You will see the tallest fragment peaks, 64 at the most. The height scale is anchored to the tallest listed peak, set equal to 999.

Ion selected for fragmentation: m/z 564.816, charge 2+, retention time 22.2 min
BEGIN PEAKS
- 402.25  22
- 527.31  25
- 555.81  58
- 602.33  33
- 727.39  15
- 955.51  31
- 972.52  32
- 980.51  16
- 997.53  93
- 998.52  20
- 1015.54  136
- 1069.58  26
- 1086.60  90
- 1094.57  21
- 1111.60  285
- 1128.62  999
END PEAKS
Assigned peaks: y3 +NRL = 402.25 | y5 +AE = 602.33 | y8 +RVD = 972.52 | b4 = 527.31 | b6 +AE = 727.39 | b8 +NR = 997.53 | b8-17 = 980.51 | parent-18^2 = 555.81 | parent = 1128.62
Ranking:
1) RRVDAENRL (0.99)
Mods: none; Calculated monoisotopic mass: 1127.6160 Da; Explained intensity: 68%; Protein match: Prelamin-A/C (LMNA, P02545); Protein positions: 189-197; Residues the ladder does not order: R2-D4, A5-E6, N7-R8

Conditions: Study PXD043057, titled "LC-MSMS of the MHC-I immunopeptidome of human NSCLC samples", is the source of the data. The analysed material came from Homo sapiens. Sample details: material: lung tumor tissue; clinical group: non-small cell lung carcinoma; extract: MHC class I immunoprecipitation (W6/32), eluted peptides. The experiment did not involve protease digestion of the sample. Spectra were acquired on orbitrap.